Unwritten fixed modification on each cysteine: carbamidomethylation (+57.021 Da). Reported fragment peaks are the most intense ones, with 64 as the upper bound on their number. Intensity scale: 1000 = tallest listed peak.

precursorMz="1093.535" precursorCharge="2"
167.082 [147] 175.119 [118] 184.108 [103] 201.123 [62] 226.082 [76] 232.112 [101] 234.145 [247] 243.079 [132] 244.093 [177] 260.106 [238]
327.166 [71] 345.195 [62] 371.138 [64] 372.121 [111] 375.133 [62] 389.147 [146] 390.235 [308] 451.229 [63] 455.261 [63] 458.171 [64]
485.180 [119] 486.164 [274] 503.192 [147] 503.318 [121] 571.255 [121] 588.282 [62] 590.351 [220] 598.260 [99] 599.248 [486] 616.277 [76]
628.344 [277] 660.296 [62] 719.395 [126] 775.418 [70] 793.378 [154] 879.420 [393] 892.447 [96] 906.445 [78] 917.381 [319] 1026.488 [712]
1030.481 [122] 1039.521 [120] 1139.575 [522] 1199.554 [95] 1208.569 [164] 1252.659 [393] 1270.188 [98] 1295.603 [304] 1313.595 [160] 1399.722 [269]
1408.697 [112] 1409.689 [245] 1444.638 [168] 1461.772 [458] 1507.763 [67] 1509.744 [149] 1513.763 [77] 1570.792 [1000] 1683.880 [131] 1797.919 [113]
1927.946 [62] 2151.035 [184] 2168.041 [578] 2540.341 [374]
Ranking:
1. QMENIGNFLLFCESLGVSK: 99%
Modified residues: only the fixed ones; Elemental formula: C96H152N24O30S2; Monoisotopic mass: 2185.0548 Da; Bonds covered: 15 of 18; Protein: Calponin-homology (CH) domain-containing protein (NEMVEDRAFT_v1g203296, A7RWQ9); Residues: 84-102; Taxon: Nematostella vectensis; Neutral mass: 2185.055 Da; Stretches of unproven order: Q1-M2, G16-V17, S18-K19
Ion assignments:
y(2): 234.145
y(4): 390.235
y(5): 503.318
y(6): 590.351
y(7): 719.395
y(8): 879.420
y(9): 1026.488
y(10): 1139.575
y(11): 1252.659
y(12): 1399.722
y(13): 1513.763
y(14): 1570.792
y(15): 1683.880
y(16): 1797.919
b(2): 260.106
b(3): 389.147
b(4): 503.192
b(5): 616.277
b(2)-NH3: 243.079
b(3)-H2O: 371.138
b(3)-NH3: 372.121
b(4)-H2O: 485.180
b(4)-NH3: 486.164
b(5)-H2O: 598.260
b(5)-NH3: 599.248
b(8)-NH3: 917.381
a(2): 232.112
a(5): 588.282
SL internal: 201.123
EN-H2O internal: 226.082
EN internal: 244.093
MEN internal: 375.133

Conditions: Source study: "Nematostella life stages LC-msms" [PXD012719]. The analysed material came from Nematostella vectensis. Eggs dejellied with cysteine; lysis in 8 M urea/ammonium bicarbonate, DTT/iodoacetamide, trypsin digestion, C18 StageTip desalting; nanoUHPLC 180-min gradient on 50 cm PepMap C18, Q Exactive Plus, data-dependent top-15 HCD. The peptides come from proteins digested with trypsin. Where isotope peaks gave a fragment's charge, it was converted to its singly charged m/z.